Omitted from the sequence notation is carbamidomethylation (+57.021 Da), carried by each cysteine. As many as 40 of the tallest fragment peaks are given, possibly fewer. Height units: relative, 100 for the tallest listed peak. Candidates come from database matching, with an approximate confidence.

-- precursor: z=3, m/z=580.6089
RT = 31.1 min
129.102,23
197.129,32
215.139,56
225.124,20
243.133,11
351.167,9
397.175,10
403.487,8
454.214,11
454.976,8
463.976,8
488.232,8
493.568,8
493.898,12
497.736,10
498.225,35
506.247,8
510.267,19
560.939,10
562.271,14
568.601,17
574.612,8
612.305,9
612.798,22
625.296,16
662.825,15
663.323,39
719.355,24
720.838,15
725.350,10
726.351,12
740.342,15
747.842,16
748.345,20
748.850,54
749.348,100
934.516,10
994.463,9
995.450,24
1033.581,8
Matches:
1. EIGDTTKPGN[+0.9840]TDFSTR	99%
Error: +2.2 ppm | Species: Homo sapiens | Order taken from the database: E1-I2, P8-N10, F13-R16
Fragment assignments: y4 510.267 | y5 625.296 | y6 726.351 | y9 995.450 | y9 2+ 498.225 | y10 2+ 562.271 | y11 2+ 612.798 | y12 2+ 663.323 | y13 2+ 720.838 | y14 2+ 749.348 | b2 243.133 | y14-H2O 2+ 740.342 | b2-H2O 225.124 | b4-H2O 397.175 | a2 215.139 | parent-H2O 3+ 574.612

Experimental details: Derived from Homo sapiens. Digested with trypsin. Fragmentation: HCD.